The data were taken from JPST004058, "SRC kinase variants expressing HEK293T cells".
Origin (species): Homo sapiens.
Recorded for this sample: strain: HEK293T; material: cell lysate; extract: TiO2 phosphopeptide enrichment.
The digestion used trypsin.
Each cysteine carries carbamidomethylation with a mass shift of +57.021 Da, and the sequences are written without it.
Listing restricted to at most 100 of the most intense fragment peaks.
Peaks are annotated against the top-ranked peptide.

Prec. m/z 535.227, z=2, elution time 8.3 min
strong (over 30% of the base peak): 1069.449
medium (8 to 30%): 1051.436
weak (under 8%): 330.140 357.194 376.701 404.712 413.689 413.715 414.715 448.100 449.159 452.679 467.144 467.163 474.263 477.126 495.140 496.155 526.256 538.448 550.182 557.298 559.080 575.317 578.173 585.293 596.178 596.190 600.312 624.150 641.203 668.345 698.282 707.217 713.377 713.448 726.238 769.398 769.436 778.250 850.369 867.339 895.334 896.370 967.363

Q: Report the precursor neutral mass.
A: Evaluating 2 × (m/z − 1.00728) gives 1068.439 Da.

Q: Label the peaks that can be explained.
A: 474.263: y4+; 575.317: y5+ +T; 769.398: y7+ +GH; 413.715: y8++ +G; 495.140: b4+; 596.190: b5+ +T; 895.334: b8+ +EAV; 557.298: y5-H2O+; 404.712: y8-H2O++; 477.126: b4-H2O+; 578.173: b5-H2O+; 707.217: b6-H2O+; 778.250: b7-H2O+; 467.144: a4+; 867.339: a8+; 1069.449: p+

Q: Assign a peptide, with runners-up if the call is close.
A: Y(+79.97)GGHTEAVR (confident, 99%)

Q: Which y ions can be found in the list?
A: y4, y5, y7 and y8.

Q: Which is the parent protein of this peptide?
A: DET1 homolog (DET1, Q7L5Y6), residues 434 to 442.

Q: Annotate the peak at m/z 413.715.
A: m/z 413.715 is assigned as y8++, that is, the last 8 residues (GGHTEAVR), charge 2+.

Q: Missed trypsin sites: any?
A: Missed sites: 0.